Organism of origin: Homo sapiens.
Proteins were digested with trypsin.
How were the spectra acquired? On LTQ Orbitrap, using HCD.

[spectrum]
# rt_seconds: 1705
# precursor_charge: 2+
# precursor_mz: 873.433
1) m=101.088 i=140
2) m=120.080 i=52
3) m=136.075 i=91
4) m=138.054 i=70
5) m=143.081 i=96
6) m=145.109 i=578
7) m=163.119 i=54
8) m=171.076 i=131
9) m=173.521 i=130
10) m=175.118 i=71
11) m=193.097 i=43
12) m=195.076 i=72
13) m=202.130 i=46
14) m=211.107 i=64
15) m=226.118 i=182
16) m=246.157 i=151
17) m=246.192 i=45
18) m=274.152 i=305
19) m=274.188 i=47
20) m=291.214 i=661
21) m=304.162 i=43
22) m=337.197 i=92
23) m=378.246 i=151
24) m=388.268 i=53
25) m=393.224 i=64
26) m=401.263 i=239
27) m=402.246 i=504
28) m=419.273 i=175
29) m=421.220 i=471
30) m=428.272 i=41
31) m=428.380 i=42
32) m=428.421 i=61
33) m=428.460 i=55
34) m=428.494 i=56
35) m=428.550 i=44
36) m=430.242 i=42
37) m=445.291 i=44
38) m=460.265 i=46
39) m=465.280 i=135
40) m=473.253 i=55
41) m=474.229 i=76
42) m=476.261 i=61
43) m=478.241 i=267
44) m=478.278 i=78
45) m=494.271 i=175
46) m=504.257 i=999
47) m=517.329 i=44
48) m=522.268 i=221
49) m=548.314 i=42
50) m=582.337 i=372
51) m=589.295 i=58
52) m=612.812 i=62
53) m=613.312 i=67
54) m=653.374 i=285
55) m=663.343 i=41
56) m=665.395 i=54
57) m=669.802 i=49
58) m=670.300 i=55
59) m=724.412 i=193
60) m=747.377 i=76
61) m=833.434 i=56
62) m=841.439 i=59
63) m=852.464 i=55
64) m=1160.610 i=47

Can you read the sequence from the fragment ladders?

For precursor m/z 873.433 and charge 2+: neutral mass 1744.851 Da.

y series, C-terminal residue first, counted from water plus a proton (19.018):
y1 291.214: +272.196 = K(+144.10)
y2 419.273: +128.059 = Q
y3 582.337: +163.064 = Y
y4 653.374: +71.037 = A
y5 724.412: +71.038 = A
y6 852.464: +128.052 = Q
Spacing between the final y ion and MH+: 893.39 = a gap of unknown composition

b series (read from the N-terminus; start 1.007, a proton):
b1 274.152: +273.145 = E with the terminal +144.10
b2 421.220: +147.068 = F
b3 522.268: +101.048 = T
b5 747.377: +225.109 = perhaps P + Q (order unknown)

Between the cleavages of b 747.377 and y 852.464, by the precursor mass: 147.02 = M(+15.99)

Sequence with mass gaps: [iTRAQ4plex]-EFT(225.109 Da)M[Oxidation]QAAYQK[iTRAQ4plex].

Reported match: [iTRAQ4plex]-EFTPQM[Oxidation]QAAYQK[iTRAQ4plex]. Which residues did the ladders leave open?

PQ accounts for the 225.109 gap (calc. 225.111).
Whole peptide: calculated 1744.870 Da, measured 1744.851.

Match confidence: high
Ions assigned:
imm(F) 120.08
imm(Y) 136.08
internal AA 143.08
cleaved tag 145.11
internal PQ 226.12
a1 246.16
b1 274.15
y1-17 274.19
y1 291.21
a2 393.22
y2-18 401.26
y2-17 402.25
y2 419.27
b2 421.22
a3 494.27
b3-18 504.26
b3 522.27
y3 582.34
y9(2+) 612.81
y9(2+) iso1 613.31
y4 653.37
y5 724.41
b5 747.38
precursor-64(2+) 841.44
y6 852.46